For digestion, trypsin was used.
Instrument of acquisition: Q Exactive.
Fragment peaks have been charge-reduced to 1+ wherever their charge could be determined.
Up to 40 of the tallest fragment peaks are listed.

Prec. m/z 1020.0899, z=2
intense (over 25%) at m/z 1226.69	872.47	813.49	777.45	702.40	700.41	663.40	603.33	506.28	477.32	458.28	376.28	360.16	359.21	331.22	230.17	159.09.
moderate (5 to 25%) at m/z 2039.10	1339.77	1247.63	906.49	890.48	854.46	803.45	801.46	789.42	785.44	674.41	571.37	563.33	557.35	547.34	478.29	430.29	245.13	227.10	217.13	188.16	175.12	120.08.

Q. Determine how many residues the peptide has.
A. Its length is 15 residues.

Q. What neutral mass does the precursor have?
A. Mass (neutral) 2038.165 Da, computed as (m/z − 1.00728) × 2.

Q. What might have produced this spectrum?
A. [TMT6plex]-EVIELPLLNPELFQR [very strong]

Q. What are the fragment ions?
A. 120.08 is immonium F | 175.12 is y1 | 230.17 is cleaved tag | 331.22 is a1 | 359.21 is b1 | 430.29 is a2 | 458.28 is b2 | 563.33 is y4 | 571.37 is b3 | 700.41 is b4 | 789.42 is y6 | 813.49 is b5 | 1226.69 is y10 | 1339.77 is y11

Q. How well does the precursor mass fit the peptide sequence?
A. Against the calculated m/z of 1020.0906, the error is -0.6 ppm.

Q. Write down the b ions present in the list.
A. b1, b2, b3, b4 and b5.

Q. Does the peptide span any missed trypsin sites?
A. No, none.